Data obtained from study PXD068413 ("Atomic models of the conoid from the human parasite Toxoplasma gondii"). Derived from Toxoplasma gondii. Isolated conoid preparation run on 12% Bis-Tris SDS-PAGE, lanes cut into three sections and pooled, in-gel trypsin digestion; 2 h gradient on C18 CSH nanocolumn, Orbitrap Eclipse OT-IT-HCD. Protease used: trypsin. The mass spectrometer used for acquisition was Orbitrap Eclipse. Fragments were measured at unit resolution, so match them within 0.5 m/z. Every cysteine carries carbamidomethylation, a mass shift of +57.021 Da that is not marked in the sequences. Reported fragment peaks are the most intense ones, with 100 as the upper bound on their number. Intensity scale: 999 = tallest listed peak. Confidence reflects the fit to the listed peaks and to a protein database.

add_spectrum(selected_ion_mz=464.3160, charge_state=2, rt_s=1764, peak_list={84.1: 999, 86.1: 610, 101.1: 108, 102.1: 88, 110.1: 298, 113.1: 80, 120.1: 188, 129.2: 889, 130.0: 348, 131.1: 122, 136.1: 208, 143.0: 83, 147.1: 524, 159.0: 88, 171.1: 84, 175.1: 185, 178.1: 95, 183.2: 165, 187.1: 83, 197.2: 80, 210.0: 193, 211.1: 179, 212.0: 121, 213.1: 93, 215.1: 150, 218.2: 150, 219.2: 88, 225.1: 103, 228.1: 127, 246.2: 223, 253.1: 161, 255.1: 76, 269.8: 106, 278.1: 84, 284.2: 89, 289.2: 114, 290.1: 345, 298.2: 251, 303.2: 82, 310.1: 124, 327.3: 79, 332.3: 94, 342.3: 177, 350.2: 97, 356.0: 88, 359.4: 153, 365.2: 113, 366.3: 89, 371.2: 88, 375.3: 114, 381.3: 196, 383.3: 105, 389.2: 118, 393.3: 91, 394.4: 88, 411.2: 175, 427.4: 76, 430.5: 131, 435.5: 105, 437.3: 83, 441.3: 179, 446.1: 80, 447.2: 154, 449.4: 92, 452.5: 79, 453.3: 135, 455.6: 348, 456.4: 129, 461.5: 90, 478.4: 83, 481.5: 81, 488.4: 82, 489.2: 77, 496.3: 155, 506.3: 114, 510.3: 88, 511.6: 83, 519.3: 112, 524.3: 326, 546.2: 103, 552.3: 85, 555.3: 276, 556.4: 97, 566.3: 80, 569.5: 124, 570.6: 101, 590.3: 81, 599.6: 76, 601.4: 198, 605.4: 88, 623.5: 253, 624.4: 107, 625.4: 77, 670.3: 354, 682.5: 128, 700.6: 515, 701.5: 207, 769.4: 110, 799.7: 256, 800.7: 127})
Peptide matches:
* KVVLEIVK (0.99)
Modifications: none
Calculated mass: 926.6165 Da
Precursor mass error: +1.1 ppm
Share of listed intensity explained: 28%
Cleavages seen: 7 of 7
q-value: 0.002
Source protein: SCP family extracellular subfamily protein (TGME49_239890, A0A125YJB6)
Residues: 92-99
Organism: Toxoplasma gondii
Neutral mass: 926.617 Da
Peak identities: 147.1 (y1); 246.2 (y2); 359.4 (y3); 488.4 (y4); 601.4 (y5); 700.6 (y6); 799.7 (y7); 327.3 (b3); 682.5 (b6); 129.2 (y1-H2O); 552.3 (b5-NH3); 101.1 (a1); 455.6 (p-H2O++); 86.1 (immonium L/I); 701.5 (y6 13C); 800.7 (y7 13C)